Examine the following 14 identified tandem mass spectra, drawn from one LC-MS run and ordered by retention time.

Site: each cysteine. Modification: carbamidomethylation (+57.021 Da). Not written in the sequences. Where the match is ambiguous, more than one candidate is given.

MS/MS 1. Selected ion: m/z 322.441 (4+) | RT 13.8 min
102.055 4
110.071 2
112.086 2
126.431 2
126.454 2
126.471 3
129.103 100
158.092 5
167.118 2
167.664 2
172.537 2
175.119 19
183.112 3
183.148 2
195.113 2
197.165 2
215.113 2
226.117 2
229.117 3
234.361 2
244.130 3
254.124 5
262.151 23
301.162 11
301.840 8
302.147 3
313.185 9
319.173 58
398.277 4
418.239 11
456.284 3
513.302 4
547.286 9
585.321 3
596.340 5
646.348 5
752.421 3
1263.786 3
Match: GVKIDKVEVGSR
Probability correct: 0.99
Protein match: non-specific serine/threonine protein kinase (SMACR_01589, A0A8S8ZWW1)
Peak labels:
102.055,immonium E
112.086,immonium R-NH3
129.103,a2
158.092,y1-NH3
175.119,y1
229.117,int(ID)
244.130,int(DK)
262.151,y2
301.162,y3-H2O
302.147,y3-NH3
319.173,y3
398.277,b4
418.239,y4
456.284,int(VKID)
513.302,b5
547.286,y5
646.348,y6

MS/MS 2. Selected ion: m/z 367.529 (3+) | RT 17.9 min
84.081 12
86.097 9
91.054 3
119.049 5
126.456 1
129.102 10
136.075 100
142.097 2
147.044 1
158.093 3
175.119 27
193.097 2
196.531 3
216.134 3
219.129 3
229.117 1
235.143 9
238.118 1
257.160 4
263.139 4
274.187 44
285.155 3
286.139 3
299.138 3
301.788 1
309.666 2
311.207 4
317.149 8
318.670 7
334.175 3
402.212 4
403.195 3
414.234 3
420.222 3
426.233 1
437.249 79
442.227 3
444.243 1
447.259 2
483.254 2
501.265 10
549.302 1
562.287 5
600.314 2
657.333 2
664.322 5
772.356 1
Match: SKLDGYYVR
Probability correct: 0.99
Protein match: 3-phytase (SMACR_08881, A0A8S9A3P7)
Peak labels:
84.081,immonium K-NH3
86.097,immonium L/I
136.075,immonium Y
158.093,y1-NH3
175.119,y1
216.134,b2
219.129,y3^2+
229.117,int(LD)
235.143,int(YV-CO)
257.160,y2-NH3
263.139,int(YV)
274.187,y2
286.139,int(LDG)
311.207,b3-H2O
414.234,int(KLDG)
420.222,y3-NH3
426.233,b4-H2O
437.249,y3
444.243,b4
483.254,b5-H2O
501.265,b5
600.314,y4
657.333,y5
664.322,b6
772.356,y6

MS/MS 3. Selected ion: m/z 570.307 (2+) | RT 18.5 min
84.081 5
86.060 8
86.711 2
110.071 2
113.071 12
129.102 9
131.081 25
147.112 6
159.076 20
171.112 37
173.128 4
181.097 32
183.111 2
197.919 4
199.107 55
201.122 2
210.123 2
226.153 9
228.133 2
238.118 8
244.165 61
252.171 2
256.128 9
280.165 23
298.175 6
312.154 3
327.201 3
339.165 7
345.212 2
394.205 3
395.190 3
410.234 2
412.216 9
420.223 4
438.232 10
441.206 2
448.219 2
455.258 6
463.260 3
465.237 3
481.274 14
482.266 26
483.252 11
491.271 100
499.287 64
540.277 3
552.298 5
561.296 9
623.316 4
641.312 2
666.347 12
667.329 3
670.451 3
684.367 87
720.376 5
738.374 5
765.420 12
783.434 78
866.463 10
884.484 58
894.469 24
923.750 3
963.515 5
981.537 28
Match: GTPTVNAPGTPK
Probability correct: 0.99
Protein match: Rho-GAP domain-containing protein (SMACR_02232, A0A8S8ZRN7)
Peak labels:
84.081,immonium K-NH3
129.102,y1-H2O
131.081,a2
147.112,y1
159.076,b2
171.112,int(TP-CO)
173.128,int(TV-CO)
181.097,int(TP-H2O)
183.111,int(TV-H2O)
199.107,int(TP)
201.122,int(TV)
226.153,y2-H2O
228.133,a3
238.118,b3-H2O
244.165,y2
256.128,b3
280.165,int(PTV-H2O)
298.175,int(PTV)
327.201,y3-H2O
339.165,b4-H2O
345.212,y3
412.216,int(PTVN)
438.232,b5-H2O
481.274,y5-H2O
483.252,int(PTVNA)
491.271,y10^2+
499.287,y5
561.296,precursor-H2O^2+
623.316,b7-H2O
684.367,y7
738.374,b8
765.420,y8-H2O
783.434,y8
866.463,y9-H2O
884.484,y9
963.515,y10-H2O
981.537,y10

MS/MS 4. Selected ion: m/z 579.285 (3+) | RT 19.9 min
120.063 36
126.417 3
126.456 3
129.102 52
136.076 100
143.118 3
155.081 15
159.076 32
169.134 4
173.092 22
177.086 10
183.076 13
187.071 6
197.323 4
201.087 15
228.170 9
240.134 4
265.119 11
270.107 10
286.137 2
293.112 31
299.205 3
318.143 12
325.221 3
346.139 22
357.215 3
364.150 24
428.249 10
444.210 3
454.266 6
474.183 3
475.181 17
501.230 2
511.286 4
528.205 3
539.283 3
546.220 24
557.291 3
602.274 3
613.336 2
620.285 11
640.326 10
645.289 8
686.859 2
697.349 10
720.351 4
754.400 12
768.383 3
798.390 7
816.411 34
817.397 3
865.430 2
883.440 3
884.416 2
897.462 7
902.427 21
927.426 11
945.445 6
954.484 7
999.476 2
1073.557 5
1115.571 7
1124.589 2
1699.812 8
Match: EAYEAVKEPVKGEEGT
Probability correct: 0.90
Protein match: Flavin-nucleotide-binding protein (SMACR_03861, A0A8S8ZK57)
Peak labels:
136.076,immonium Y
159.076,y2-H2O
173.092,a2
177.086,y2
183.076,b2-H2O
187.071,int(GE)
201.087,b2
228.170,int(VK)
265.119,int(YE-CO)
293.112,int(YE)
299.205,int(AVK)
325.221,int(PVK)
346.139,b3-H2O
357.215,int(VKE)
364.150,b3
428.249,int(EAVK)
444.210,int(KGEE)
454.266,int(VKEP)
474.183,y5-H2O
475.181,b4-H2O
511.286,int(PVKGE)
546.220,b5-H2O
602.274,y6-H2O
613.336,y12-H2O^2+
620.285,y6
640.326,int(PVKGEE)
645.289,b6-H2O
686.859,y13^2+
768.383,y14^2+
798.390,y8-H2O
816.411,y8
902.427,b8-H2O
927.426,y9-H2O
945.445,y9
999.476,b9-H2O
1073.557,y10

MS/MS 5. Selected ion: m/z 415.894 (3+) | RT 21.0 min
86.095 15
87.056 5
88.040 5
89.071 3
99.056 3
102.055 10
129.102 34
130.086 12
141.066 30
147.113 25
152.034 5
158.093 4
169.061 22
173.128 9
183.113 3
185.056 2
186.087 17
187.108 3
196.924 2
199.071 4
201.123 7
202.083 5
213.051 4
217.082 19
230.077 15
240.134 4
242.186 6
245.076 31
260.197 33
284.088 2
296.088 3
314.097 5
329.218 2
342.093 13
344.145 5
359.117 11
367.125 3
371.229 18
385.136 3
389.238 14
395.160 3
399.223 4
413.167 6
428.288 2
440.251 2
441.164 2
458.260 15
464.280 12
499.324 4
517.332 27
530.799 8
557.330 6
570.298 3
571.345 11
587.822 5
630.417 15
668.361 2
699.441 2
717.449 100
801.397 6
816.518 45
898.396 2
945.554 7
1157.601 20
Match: ANDEVSIKELK
Probability correct: 0.99
Protein match: DUF866 domain protein (SMACR_06259, A0A8S8ZHK9)
Peak labels:
86.095,immonium L/I
87.056,immonium N
88.040,immonium D
102.055,immonium E
129.102,y1-H2O
130.086,y1-NH3
147.113,y1
158.093,a2
169.061,b2-NH3
173.128,int(SI-CO)
183.113,int(SI-H2O)
186.087,b2
187.108,int(VS)
201.123,int(SI)
202.083,int(ND-CO)
217.082,int(DE-CO)
230.077,int(ND)
242.186,y2-H2O
245.076,int(DE)
260.197,y2
284.088,b3-NH3
329.218,int(SIK)
344.145,int(DEV)
359.117,int(NDE)
371.229,y3-H2O
389.238,y3
428.288,int(VSIK)
458.260,int(SIKE)
464.280,y8-H2O^2+
499.324,y4-H2O
517.332,y4
530.799,y9^2+
587.822,y10^2+
630.417,y5
699.441,y6-H2O
717.449,y6
816.518,y7
945.554,y8
1157.601,y10-NH3

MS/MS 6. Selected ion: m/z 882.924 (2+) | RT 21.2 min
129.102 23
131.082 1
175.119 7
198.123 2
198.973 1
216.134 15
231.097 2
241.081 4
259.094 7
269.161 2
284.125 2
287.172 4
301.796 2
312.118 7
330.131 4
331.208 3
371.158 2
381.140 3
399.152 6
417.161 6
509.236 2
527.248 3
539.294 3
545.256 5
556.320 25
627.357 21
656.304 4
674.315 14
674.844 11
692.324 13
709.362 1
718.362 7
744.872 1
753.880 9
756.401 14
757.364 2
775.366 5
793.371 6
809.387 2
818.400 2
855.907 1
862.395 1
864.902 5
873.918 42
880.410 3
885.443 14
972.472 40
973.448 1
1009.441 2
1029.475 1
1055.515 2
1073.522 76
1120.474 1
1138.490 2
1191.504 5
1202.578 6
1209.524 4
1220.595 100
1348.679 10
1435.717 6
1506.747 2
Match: EEASKFTSEEAPQGVR
Probability correct: 0.99
Protein match: Arp2/3 complex 34 kDa subunit (SMACR_00432, A0A8S8ZUI1)
Peak labels:
175.119,y1
198.123,int(SK-H2O)
216.134,int(SK)
231.097,a2
241.081,b2-H2O
259.094,b2
269.161,int(ASK-H2O)
287.172,int(ASK)
312.118,b3-H2O
330.131,b3
331.208,y3
399.152,b4-H2O
417.161,b4
527.248,b5-H2O
539.294,y5-NH3
545.256,b5
556.320,y5
627.357,y6
674.315,b6-H2O
674.844,y12^2+
692.324,b6
709.362,y13-H2O^2+
718.362,y13^2+
744.872,y14-H2O^2+
753.880,y14^2+
756.401,y7
775.366,b7-H2O
793.371,b7
818.400,y15^2+
862.395,b8-H2O
873.918,precursor-H2O^2+
880.410,b8
885.443,y8
972.472,y9
1009.441,b9
1055.515,y10-H2O
1073.522,y10
1120.474,b10-H2O
1138.490,b10
1191.504,b11-H2O
1202.578,y11-H2O
1209.524,b11
1220.595,y11
1348.679,y12
1435.717,y13
1506.747,y14

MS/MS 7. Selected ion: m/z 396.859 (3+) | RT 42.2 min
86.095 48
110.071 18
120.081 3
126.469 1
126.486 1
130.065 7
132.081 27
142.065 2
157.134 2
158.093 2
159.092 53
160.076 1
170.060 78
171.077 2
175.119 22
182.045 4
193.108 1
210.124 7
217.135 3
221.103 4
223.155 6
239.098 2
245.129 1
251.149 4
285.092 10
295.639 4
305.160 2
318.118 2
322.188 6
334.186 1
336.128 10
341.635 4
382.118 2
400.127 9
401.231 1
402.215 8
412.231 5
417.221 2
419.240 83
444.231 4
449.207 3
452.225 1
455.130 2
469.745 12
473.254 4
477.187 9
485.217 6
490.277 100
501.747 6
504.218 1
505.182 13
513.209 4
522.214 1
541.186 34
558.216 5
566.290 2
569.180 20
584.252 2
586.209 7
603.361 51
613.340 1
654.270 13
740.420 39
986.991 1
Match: WDM[+15.9949]HIAPFR
Probability correct: 0.99
Protein match: Multicopper oxidase (SMACR_03042, A0A8S8ZTW7)
Peak labels:
86.095,immonium L/I
110.071,immonium H
120.081,immonium F
158.093,y1-NH3
159.092,immonium W
175.119,y1
210.124,y3^2+
217.135,int(PF-CO)
223.155,int(HI-CO)
245.129,int(PF)
251.149,int(HI)
305.160,y2-NH3
322.188,y2
400.127,int(DM[+15.9949]H)
401.231,y3-H2O
402.215,y3-NH3
412.231,y7-CH4SO^2+
419.240,y3
444.231,y7^2+
469.745,y8-CH4SO^2+
473.254,y4-NH3
490.277,y4
501.747,y8^2+
513.209,int(DM[+15.9949]HI)
558.216,a4
586.209,b4
603.361,y5
740.420,y6

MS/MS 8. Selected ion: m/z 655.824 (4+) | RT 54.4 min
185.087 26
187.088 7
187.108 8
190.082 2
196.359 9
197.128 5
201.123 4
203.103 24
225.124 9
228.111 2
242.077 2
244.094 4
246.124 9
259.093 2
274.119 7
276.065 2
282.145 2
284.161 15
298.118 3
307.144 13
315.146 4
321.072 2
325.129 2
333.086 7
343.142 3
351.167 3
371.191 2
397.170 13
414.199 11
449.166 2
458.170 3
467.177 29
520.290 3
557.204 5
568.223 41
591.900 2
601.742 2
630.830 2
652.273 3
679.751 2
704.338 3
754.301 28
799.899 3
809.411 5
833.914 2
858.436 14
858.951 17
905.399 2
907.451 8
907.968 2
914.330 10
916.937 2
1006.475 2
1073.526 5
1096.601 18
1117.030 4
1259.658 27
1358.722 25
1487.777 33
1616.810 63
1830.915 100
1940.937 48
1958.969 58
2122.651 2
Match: TTVSSWQDVEEVYGHANVSSLRR
Probability correct: 0.90
Protein match: Amidohydrolase-related domain-containing protein (SMACR_03837, A0A8S9A6Q4)
Peak labels:
187.108,int(VS)
201.123,int(TV)
203.103,b2
244.094,int(QD)
246.124,int(SW-CO)
259.093,int(EE)
274.119,int(SW)
284.161,b3-H2O
315.146,int(WQ)
371.191,b4-H2O
520.290,y9^2+
799.899,y14-H2O^2+
858.436,y15^2+
905.399,b8
907.451,y16-NH3^2+
1096.601,y10
1259.658,y11
1358.722,y12
1487.777,y13
1616.810,y14
1830.915,y16
1940.937,y17-H2O
1958.969,y17

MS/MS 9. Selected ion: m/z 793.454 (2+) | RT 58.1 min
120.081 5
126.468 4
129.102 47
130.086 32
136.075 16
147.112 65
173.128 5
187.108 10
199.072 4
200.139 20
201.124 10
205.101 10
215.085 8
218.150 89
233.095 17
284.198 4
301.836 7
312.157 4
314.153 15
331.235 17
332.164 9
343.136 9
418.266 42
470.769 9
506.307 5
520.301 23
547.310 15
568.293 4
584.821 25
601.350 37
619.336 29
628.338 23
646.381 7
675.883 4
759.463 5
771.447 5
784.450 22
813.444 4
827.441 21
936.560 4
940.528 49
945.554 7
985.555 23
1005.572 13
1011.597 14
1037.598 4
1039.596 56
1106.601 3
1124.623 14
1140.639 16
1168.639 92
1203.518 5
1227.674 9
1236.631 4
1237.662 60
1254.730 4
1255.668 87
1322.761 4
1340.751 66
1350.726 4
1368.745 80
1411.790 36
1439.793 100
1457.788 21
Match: MTVLRPELVESLAK
Probability correct: 0.99
Protein match: Clustered mitochondria protein homolog (CLU1, A0A8S8ZTN5)
Peak labels:
129.102,y1-H2O
130.086,y1-NH3
147.112,y1
200.139,y2-H2O
201.124,y2-NH3
205.101,a2
215.085,b2-H2O
218.150,y2
233.095,b2
314.153,b3-H2O
331.235,y3
332.164,b3
418.266,y4
470.769,b8^2+
520.301,b9^2+
547.310,y5
568.293,int(PELVE)
584.821,b10^2+
601.350,b5
619.336,b11-H2O^2+
628.338,b11^2+
646.381,y6
675.883,b12-H2O^2+
759.463,y7
784.450,precursor-H2O^2+
827.441,b7
940.528,b8
985.555,y9
1011.597,a9
1039.596,b9
1124.623,y10-NH3
1140.639,a10
1168.639,b10
1227.674,a11
1237.662,b11-H2O
1254.730,y11
1255.668,b11
1340.751,a12
1368.745,b12
1411.790,a13
1439.793,b13

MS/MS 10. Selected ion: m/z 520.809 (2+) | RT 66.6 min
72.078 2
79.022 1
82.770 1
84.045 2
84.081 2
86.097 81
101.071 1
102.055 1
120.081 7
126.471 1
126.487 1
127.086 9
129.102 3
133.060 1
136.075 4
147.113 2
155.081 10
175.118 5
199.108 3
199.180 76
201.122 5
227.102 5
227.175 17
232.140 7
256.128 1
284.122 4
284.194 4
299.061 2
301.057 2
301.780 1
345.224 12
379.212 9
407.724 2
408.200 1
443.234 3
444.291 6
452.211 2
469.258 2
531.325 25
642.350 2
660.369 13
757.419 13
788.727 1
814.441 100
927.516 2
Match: LIGPESVIGR
Probability correct: 0.99
Protein match: Superoxide dismutase [Cu-Zn] (SMACR_05035, A0A8S9A5J0)
Peak labels:
84.045,immonium E-H2O
86.097,immonium L/I
102.055,immonium E
127.086,int(GP-CO)
155.081,int(GP)
175.118,y1
199.108,int(PE-CO)
199.180,a2
227.102,int(PE)
227.175,b2
232.140,y2
284.122,int(GPE)
284.194,b3
345.224,y3
379.212,y7^2+
407.724,y8^2+
444.291,y4
531.325,y5
642.350,y6-H2O
660.369,y6
757.419,y7
814.441,y8
927.516,y9

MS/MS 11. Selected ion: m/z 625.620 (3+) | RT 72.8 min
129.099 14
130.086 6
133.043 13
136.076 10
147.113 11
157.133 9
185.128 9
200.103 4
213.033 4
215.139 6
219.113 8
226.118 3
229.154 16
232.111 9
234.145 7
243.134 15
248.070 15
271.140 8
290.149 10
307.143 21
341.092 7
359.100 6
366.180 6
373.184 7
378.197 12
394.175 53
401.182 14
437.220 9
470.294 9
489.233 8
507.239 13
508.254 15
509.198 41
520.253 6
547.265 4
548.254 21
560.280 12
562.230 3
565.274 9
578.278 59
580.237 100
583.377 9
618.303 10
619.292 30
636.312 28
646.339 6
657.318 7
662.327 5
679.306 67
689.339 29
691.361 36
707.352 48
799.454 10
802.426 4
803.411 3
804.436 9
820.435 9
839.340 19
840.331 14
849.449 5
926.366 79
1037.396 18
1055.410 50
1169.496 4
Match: QAAFFAAIESCVADSCK
Probability correct: 0.99
Protein match: CFEM domain-containing protein (SMACR_05192, A0A8S8ZNW4)
Peak labels:
130.086,y1-NH3
133.043,immonium C(cam)
147.113,y1
157.133,int(AI-CO)
185.128,int(AI)
200.103,b2
215.139,int(IE-CO)
219.113,int(AF)
243.134,int(IE)
248.070,int(SC)
271.140,b3
290.149,int(AAF)
307.143,y2
366.180,int(AFF)
394.175,y3
401.182,b4-NH3
437.220,int(AAFF)
509.198,y4
547.265,b5-H2O
548.254,b5-NH3
562.230,y5-H2O
565.274,b5
580.237,y5
618.303,b6-H2O
619.292,b6-NH3
636.312,b6
679.306,y6
689.339,b7-H2O
707.352,b7
802.426,b8-H2O
803.411,b8-NH3
820.435,b8
839.340,y7
926.366,y8
1037.396,y9-H2O
1055.410,y9
Apparently also in the isolation window: LDKLISELEGKDLNELIAEGSSK (4+), giving y2 234.145, y4 378.197, b4 470.294, y5 507.239, y6 578.278, b5 583.377, y7 691.361, b7 799.454

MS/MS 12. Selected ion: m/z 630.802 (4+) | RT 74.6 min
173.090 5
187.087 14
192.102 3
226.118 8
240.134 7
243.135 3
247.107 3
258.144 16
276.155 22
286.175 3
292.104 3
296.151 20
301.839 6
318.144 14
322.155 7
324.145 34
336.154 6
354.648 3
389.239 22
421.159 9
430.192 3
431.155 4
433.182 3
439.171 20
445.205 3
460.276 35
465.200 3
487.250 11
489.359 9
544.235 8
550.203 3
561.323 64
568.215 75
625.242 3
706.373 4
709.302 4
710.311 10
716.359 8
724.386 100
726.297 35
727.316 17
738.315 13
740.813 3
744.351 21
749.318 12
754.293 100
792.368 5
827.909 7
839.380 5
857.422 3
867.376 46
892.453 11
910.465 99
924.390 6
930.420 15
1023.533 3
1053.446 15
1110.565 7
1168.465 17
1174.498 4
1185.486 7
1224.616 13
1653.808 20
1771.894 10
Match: HWDEWLGEDKNSLWYTALEK
Probability correct: 0.99
Protein match: Dipeptidyl-peptidase V (SMACR_04565, A0A8S9A5Q7)
Peak labels:
243.135,int(LE)
258.144,y2-H2O
276.155,y2
286.175,int(TAL)
296.151,a2
318.144,int(YTA-H2O)
324.145,b2
336.154,int(YTA)
389.239,y3
421.159,b3-H2O
430.192,int(GEDK)
431.155,int(WDE)
439.171,b3
445.205,int(DKNS)
460.276,y4
544.235,int(DEWL)
550.203,b4-H2O
561.323,y5
568.215,b4
706.373,y6-H2O
724.386,y6
726.297,a5
740.813,b12-NH3^2+
749.318,b12^2+
754.293,b5
839.380,a6
867.376,b6
892.453,y7-H2O
910.465,y7
924.390,b7
1053.446,b8
1168.465,b9
1224.616,y10
1653.808,y14

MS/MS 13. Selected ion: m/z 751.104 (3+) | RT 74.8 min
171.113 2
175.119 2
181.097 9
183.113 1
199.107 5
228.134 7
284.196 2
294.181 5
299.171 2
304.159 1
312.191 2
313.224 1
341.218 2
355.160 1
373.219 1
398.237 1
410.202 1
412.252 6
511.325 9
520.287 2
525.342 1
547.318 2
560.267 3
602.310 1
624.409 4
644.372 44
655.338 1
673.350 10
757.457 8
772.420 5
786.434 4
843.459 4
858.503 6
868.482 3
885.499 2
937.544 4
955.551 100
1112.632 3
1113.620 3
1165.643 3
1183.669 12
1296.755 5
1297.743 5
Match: GAVIAVLKGTSDAIPTLPSVVSR
Probability correct: 0.99
Protein match: Actin-like ATPase domain-containing protein (SMACR_05288, A0A8S8ZKZ6)
Peak labels:
171.113,int(AV)
175.119,y1
181.097,int(PT-H2O)
199.107,int(PT)
228.134,b3
284.196,int(AVI)
294.181,int(IPT-H2O)
312.191,int(IPT)
313.224,a4
341.218,b4
412.252,b5
511.325,b6
547.318,y5
624.409,b7
644.372,y6
757.457,y7
858.503,y8
937.544,y9-H2O
955.551,y9
1112.632,b12
1165.643,b13-H2O
1183.669,b13
1296.755,b14

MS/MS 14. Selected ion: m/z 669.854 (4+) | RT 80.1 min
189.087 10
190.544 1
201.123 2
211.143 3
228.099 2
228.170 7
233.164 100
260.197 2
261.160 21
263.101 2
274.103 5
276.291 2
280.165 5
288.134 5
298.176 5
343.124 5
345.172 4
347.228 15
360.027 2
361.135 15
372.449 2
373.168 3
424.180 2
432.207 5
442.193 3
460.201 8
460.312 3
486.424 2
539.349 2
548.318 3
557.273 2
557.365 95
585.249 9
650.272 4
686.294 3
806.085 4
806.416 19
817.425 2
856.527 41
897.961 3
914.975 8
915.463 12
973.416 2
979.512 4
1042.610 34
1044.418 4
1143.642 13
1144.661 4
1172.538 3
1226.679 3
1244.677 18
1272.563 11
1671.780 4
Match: FLSTGDVKPEDDKTTWWIPLSLK
Probability correct: 0.90
Protein match: Leukotriene A-4 hydrolase homolog (SMACR_09169, A0A8S9A0X3)
Peak labels:
189.087,int(ST)
201.123,int(LS)
211.143,int(IP)
228.170,int(VK)
233.164,a2
260.197,y2
261.160,b2
274.103,int(TGD)
280.165,int(PLS-H2O)
288.134,int(TW)
298.176,int(PLS)
345.172,int(WW-CO)
347.228,y3
361.135,int(STGD)
373.168,int(WW)
460.201,int(DDKT)
460.312,y4
539.349,y5-H2O
557.365,y5
585.249,int(PEDDK)
686.294,int(PEDDKT)
806.085,y21^3+
856.527,y7
914.975,y15^2+
1042.610,y8
1172.538,b11-NH3
1226.679,y10-H2O

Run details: Source species: Sordaria macrospora. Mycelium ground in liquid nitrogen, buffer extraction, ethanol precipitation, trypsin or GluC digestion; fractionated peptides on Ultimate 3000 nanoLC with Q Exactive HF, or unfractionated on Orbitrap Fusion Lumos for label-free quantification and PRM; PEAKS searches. Protease for the digest: trypsin.